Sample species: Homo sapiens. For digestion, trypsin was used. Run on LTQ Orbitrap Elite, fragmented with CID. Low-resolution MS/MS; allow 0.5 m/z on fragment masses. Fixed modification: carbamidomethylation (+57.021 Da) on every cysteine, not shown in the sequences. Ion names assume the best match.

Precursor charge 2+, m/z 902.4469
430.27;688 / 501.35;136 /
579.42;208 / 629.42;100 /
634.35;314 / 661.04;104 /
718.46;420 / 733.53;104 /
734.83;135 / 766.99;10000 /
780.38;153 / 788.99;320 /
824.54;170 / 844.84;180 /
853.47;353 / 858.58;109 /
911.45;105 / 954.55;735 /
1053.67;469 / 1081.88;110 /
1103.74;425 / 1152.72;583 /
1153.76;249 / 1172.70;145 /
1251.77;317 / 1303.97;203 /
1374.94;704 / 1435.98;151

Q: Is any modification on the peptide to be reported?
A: Yes: formylation on the N-terminus.

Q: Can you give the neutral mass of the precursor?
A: 1802.879 Da = 2 × (m/z − 1.00728).

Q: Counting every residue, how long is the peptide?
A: Peptide length = 17 residues.

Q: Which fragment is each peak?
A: [(430.27, "y4"), (501.35, "y5"), (629.42, "y6"), (853.47, "y8"), (954.55, "y9"), (1053.67, "y10"), (1152.72, "y11"), (1251.77, "y12"), (718.46, "y14^2"), (766.99, "y15^2"), (1374.94, "b13"), (634.35, "b6-H2O"), (579.42, "b11-H2O^2"), (1153.76, "y11 M+1")]

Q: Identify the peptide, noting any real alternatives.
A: {"[Formyl]-QDPPSVVVTSHQAPGEK": "good"}

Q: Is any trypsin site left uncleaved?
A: No missed sites.

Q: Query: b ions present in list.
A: b13.

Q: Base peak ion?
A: Identity of m/z 766.99: y15^2 - the last 15 residues (PPSVVVTSHQAPGEK), charge 2+.

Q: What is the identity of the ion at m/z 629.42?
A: The signal at m/z 629.42 corresponds to y6, namely the last 6 residues (QAPGEK), charge 1+.